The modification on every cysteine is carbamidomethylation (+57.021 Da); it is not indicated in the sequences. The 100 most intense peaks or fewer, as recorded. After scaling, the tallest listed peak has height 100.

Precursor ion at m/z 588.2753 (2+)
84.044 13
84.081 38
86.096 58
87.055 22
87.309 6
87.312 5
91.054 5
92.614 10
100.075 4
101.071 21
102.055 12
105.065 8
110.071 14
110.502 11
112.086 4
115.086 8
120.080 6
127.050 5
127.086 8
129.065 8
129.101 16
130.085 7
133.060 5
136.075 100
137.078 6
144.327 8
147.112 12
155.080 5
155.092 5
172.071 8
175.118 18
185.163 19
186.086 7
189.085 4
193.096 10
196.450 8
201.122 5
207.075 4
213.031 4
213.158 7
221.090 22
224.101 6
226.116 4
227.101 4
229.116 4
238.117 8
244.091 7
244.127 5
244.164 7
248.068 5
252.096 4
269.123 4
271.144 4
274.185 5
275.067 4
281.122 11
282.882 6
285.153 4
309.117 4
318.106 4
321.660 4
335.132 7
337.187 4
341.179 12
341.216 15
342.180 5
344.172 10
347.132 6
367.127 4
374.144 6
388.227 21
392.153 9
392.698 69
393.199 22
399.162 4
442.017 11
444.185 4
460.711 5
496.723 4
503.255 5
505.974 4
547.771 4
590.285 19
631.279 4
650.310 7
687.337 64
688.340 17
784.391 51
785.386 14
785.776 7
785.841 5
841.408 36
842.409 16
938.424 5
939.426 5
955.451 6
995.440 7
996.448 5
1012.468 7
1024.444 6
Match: YGNGPPSDAAAR (almost certain, 99%)
PTMs: none; Elemental formula: C49H74N16O18; Theoretical neutral mass: 1174.5367 Da; Mass error: -0.6 ppm; Explained intensity: 51%; Protein's organism: Sparus aurata; Neutral mass: 1174.536 Da; Residues the ladder does not order: none
Labelled peaks:
87.055	imm(N)
112.086	imm(R-NH3)
127.086	internal-GP-CO
136.075	imm(Y)
137.078	imm(Y) 13C
155.080	internal-GP
172.071	internal-GN
175.118	y1
193.096	a2
221.090	b2
269.123	internal-NGP
318.106	b3-NH3
335.132	b3
344.172	y7 2+
374.144	b4-H2O
388.227	y4
392.153	b4
392.698	y8 2+
393.199	y8 2+ 13C
503.255	y5
590.285	y6
687.337	y7
688.340	y7 13C
784.391	y8
841.408	y9
842.409	y9 13C
938.424	y10-NH3
939.426	y10-NH3 13C
955.451	y10
995.440	y11-NH3
996.448	y11-NH3 13C
1012.468	y11

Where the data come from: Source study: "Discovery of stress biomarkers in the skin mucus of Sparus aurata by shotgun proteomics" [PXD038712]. Taxonomy: Sparus aurata. Conditions of this sample: material: skin mucus; treatment: repeated net-handling. Proteins were digested with trypsin. Instrument | Q Exactive.